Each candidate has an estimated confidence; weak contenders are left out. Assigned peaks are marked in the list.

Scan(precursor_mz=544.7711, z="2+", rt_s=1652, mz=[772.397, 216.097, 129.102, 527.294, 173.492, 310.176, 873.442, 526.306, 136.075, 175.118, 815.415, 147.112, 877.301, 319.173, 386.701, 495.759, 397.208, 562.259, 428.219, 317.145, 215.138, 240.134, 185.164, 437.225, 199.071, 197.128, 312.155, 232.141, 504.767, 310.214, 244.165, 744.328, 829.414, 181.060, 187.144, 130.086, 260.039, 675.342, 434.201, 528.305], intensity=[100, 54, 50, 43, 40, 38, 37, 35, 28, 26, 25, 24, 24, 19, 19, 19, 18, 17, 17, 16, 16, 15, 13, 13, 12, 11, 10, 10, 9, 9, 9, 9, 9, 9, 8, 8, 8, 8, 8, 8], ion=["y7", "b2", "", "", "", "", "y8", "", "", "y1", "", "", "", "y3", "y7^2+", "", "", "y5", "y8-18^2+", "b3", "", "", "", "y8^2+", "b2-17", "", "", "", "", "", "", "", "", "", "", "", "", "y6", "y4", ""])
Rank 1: SQTPLQDGSR
Probability: 99%
Modifications: none | Monoisotopic mass: 1087.5258 Da | Intensity explained: 41% | Bonds covered: 7 of 9 | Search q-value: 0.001 | Taxon: Mus musculus | Neutral mass: 1087.528 Da | Residues the ladder does not order: S1-Q2, G8-S9

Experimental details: Source species: Mus musculus. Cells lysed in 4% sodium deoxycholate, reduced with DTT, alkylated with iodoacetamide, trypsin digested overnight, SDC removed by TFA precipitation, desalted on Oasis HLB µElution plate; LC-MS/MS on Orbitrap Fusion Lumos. The protease here was trypsin. Acquisition: HCD on Orbitrap Fusion Lumos.